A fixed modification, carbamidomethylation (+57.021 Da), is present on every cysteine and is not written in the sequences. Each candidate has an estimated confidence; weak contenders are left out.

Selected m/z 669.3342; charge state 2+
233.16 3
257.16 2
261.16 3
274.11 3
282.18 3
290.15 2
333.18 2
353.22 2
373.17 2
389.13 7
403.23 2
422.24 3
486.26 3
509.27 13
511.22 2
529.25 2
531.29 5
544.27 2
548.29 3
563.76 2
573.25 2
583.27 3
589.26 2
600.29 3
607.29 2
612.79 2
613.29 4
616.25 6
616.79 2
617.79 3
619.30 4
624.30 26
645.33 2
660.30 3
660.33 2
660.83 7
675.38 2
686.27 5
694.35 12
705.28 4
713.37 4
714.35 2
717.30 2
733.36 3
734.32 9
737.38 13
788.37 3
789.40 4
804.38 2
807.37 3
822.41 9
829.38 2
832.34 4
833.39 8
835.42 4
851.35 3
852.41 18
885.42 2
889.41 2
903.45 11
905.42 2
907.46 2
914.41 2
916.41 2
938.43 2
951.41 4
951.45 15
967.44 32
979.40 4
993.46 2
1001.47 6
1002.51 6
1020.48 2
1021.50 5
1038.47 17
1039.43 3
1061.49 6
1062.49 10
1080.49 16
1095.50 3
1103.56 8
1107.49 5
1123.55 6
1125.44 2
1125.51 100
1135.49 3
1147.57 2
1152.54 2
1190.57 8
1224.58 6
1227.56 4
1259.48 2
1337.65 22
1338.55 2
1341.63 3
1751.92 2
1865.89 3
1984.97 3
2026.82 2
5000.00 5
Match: LVSADDIDSFQK (confidence 99%)
Modifications: none | Calculated monoisotopic mass: 1336.6511 Da | Error: +2.1 ppm | Backbone bonds with an ion: 9 of 11 | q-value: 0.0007 | Observed mass: 1336.654 Da | Stretches of unproven order: F10-K12
Annotation: 257.16 y2-H2O, 274.11 internal SAD, 282.18 b3-H2O, 353.22 b4-H2O, 422.24 y3, 486.26 b5, 509.27 y4, 511.22 y9-NH3 2+, 583.27 b6-H2O, 612.79 y11 2+, 624.30 y5, 660.33 prec-H2O 2+, 660.83 prec-NH3 2+, 737.38 y6, 852.41 y7, 967.44 y8, 1038.47 y9, 1107.49 y10-H2O, 1125.51 y10, 1224.58 y11

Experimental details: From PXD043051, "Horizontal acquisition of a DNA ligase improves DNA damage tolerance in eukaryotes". The biological source of the sample is Adineta vaga. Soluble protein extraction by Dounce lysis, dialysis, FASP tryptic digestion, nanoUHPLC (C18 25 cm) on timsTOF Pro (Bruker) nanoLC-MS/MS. Experimental condition: material: whole animal soluble protein extract. Digestion enzyme: trypsin. Spectra were acquired on timsTOF Pro.